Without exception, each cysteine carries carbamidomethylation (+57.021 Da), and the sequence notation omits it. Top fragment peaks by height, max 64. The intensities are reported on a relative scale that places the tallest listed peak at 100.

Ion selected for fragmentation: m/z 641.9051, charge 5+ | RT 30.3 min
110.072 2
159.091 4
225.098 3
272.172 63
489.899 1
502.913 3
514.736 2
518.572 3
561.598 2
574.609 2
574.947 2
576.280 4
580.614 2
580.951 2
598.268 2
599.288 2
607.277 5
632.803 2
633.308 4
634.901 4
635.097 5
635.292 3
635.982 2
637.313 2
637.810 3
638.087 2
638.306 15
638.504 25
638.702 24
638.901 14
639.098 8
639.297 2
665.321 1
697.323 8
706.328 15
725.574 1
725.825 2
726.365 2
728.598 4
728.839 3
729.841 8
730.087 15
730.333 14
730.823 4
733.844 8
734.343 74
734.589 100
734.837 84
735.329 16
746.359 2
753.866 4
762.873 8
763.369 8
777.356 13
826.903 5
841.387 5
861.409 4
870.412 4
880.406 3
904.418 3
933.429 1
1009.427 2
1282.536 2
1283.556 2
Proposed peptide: HSAPTGPGWHNAPTLQSWEESHAPSRDPR
Assignment confidence: 0.90
Other possibilities: none
Molecular formula: C139H201N45O44
Calculated mass: 3204.4874 Da
Explained intensity: 40%
Bonds covered: 9 of 28
Peak identities:
110.072 2 imm. H
159.091 4 imm. W
225.098 3 b2
272.172 63 y2
489.899 1 unknown
502.913 3 unknown
514.736 2 b10^2
518.572 3 y13^3
561.598 2 unknown
574.609 2 unknown
574.947 2 unknown
576.280 4 y10^2
580.614 2 b17^3
580.951 2 b17^3 13C
598.268 2 b12-H2O^2
599.288 2 unknown
607.277 5 b12^2
632.803 2 unknown
633.308 4 unknown
634.901 4 unknown
635.097 5 unknown
635.292 3 unknown
635.982 2 unknown
637.313 2 unknown
637.810 3 unknown
638.087 2 unknown
638.306 15 p-H2O^5
638.504 25 p-NH3^5
638.702 24 p-NH3^5 13C
638.901 14 p-NH3^5 13C2
639.098 8 p-NH3^5 13C3
639.297 2 unknown
665.321 1 unknown
697.323 8 b14-H2O^2
706.328 15 b14^2
725.574 1 unknown
725.825 2 unknown
726.365 2 unknown
728.598 4 unknown
728.839 3 unknown
729.841 8 unknown
730.087 15 unknown
730.333 14 unknown
730.823 4 unknown
733.844 8 y12^2
734.343 74 unknown
734.589 100 unknown
734.837 84 unknown
735.329 16 unknown
746.359 2 unknown
753.866 4 b15-H2O^2
762.873 8 b15^2
763.369 8 b15^2 13C
777.356 13 y13^2
826.903 5 b16^2
841.387 5 y14^2
861.409 4 b17-H2O^2
870.412 4 b17^2
880.406 3 unknown
904.418 3 unknown
933.429 1 unknown
1009.427 2 unknown
1282.536 2 unknown
1283.556 2 unknown

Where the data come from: Experimental condition: run type: standard. Fragmented by HCD. The peptides are synthetic standards.